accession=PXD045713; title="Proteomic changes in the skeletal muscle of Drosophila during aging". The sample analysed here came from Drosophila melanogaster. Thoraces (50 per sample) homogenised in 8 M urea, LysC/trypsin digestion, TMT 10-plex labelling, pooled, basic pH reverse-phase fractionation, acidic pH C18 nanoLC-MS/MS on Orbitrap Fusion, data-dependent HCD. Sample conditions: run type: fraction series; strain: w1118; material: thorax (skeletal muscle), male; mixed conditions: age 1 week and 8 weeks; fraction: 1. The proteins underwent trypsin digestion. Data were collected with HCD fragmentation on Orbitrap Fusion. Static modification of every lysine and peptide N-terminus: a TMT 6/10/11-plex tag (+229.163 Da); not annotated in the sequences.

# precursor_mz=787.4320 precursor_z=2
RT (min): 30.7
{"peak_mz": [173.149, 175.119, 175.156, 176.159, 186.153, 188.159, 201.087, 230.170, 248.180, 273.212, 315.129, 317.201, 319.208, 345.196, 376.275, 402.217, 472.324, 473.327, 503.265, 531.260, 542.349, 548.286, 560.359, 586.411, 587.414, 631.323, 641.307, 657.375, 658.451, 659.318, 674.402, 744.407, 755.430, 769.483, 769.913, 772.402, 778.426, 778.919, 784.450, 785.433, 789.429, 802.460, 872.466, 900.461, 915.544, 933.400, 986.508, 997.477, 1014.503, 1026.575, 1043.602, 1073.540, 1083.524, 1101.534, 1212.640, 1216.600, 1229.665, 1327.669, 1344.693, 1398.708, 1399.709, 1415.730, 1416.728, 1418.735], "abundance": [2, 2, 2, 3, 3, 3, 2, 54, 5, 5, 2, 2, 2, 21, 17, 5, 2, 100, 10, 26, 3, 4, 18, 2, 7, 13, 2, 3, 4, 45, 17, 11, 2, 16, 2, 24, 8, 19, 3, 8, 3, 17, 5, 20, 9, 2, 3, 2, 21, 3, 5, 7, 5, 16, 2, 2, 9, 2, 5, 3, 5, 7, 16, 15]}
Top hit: DGEQIQNSPK (prob. 99%)
PTMs: only the fixed ones | Molecular formula: C61[13C]8H114N16[15N]2O23 | Monoisotopic mass: 1572.8513 Da | Precursor mass error: -1.2 ppm | Bond coverage: 9 of 9 | Protein's organism: Drosophila melanogaster | Precursor neutral mass: 1572.849 Da
Peak annotations: 230.170 (cleaved tag), 315.129 (GEQ internal), 317.201 (a1), 345.196 (b1), 376.275 (y1), 402.217 (b2), 473.327 (y2), 503.265 (a3), 531.260 (b3), 542.349 (y3-18), 560.359 (y3), 631.323 (a4), 641.307 (b4-18), 657.375 (y4-17), 659.318 (b4), 674.402 (y4), 744.407 (a5), 772.402 (b5), 778.426 (p-18^2), 778.919 (p-17^2), 784.450 (y5-18), 785.433 (y5-17), 802.460 (y5), 872.466 (a6), 900.461 (b6), 915.544 (y6), 986.508 (a7), 997.477 (b7-17), 1014.503 (b7), 1026.575 (y7-17), 1043.602 (y7), 1073.540 (a8), 1083.524 (b8-18), 1101.534 (b8), 1212.640 (y9-17), 1229.665 (y9)